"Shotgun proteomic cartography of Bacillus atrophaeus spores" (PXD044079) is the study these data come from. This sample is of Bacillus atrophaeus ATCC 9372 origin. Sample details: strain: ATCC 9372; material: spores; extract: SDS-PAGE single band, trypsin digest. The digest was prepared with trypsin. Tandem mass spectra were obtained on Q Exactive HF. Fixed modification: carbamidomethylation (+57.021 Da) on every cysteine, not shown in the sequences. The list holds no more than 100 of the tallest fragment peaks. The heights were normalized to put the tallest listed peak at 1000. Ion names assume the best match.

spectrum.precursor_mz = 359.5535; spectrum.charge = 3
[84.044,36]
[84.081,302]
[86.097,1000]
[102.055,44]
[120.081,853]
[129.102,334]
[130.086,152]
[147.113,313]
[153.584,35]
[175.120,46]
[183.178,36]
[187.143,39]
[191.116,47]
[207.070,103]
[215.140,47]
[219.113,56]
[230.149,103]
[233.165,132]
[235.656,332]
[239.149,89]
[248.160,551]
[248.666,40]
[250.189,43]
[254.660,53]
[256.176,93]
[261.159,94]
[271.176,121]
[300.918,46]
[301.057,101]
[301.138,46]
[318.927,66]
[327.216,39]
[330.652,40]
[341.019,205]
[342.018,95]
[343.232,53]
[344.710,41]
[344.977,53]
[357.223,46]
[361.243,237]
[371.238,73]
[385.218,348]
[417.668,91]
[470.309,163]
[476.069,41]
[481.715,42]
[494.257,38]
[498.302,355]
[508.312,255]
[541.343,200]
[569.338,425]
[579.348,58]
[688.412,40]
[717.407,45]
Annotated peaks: L/I immonium at 86.097, b2-NH3 2+ at 120.081, y2 at 248.160, b5 at 569.338, b4 at 498.302, b3 at 385.218, y1-H2O at 129.102, y1 at 147.113, K-NH3 immonium at 84.081, y4 at 508.312, y3 at 361.243, a5 at 541.343, a4 at 470.309, y1-NH3 at 130.086, int. FL-CO at 233.165, y2-H2O at 230.149, int. FL at 261.159, b2 at 256.176, b2-NH3 at 239.149, y5 at 579.348, int. AF at 219.113, y3-H2O at 343.232, y4 2+ at 254.660, int. AF-CO at 191.116, int. LT at 215.140, a3 at 357.223, E immonium at 102.055, int. LT-CO at 187.143, E-H2O immonium at 84.044
Suggested sequence: VRELAFLTK, 99%
PTMs: none
Formula: C50H85N13O13
Precursor error: -0.3 ppm
Matched intensity: 78%
Bonds covered: 7 of 8
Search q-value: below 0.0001
Species: Bacillus atrophaeus
Precursor neutral mass: 1075.639 Da